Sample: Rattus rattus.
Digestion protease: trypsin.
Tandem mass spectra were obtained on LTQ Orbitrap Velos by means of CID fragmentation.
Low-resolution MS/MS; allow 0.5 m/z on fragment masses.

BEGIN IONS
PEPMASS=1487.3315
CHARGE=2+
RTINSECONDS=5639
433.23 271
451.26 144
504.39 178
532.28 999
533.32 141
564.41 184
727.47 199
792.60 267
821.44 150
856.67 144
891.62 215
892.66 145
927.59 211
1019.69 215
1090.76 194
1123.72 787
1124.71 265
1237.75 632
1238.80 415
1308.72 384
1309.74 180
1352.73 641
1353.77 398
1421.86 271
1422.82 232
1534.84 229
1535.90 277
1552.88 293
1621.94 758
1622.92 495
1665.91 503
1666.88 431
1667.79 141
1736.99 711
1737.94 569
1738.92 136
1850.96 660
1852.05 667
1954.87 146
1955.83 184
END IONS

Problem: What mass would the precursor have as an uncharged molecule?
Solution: 2972.648 Da; that is (m/z − 1.00728) times 2.

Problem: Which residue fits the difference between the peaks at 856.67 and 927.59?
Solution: gap=70.92; residue=alanine (A); residue mass=71.04

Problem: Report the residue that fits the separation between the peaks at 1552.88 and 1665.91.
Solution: It works out to 113.03, which fits leucine or isoleucine (L/I) (residue mass 113.08).

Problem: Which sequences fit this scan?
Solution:
1. [iTRAQ8plex]-GAVPYVQAFDSLLANPVAEYLK[iTRAQ8plex], 99%

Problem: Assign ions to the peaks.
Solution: 532.28 b3; 1123.72 y7; 1621.94 y12; 1736.99 y13; 1852.05 b15 isotope; 1850.96 b15; 1352.73 b10; 1237.75 y8 or b9; 1737.94 y13 isotope; 1665.91 b13; 1622.92 y12 isotope; 1666.88 b13 isotope; 1353.77 b10 isotope; 1308.72 y9; 1552.88 b12; 1535.90 b12-NH3; 433.23 b2; 1421.86 y10; 792.60 b5; 1124.71 y7 isotope; 1422.82 y10 isotope; 1534.84 y11 or b12-H2O; 891.62 b6; 1019.69 b7; 927.59 y5; 727.47 y3; 1090.76 b8; 564.41 y2; 1309.74 y9 isotope; 504.39 a3; 892.66 b6 isotope; 856.67 y4; 451.26 y1; 533.32 b3 isotope

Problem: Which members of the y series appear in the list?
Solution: y1, y2, y3, y4, y5, y7, y9, y10, y12 and y13.

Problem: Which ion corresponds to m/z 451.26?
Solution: For m/z 451.26, the assignment is y1: the last residue (K), charge 1+.

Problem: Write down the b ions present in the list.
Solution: b2, b3, b5, b6, b7, b8, b10, b12, b13 and b15.

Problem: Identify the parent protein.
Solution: Adenylyl cyclase-associated protein 1 (Cap1, Q08163, Rattus norvegicus), residues 38 to 59.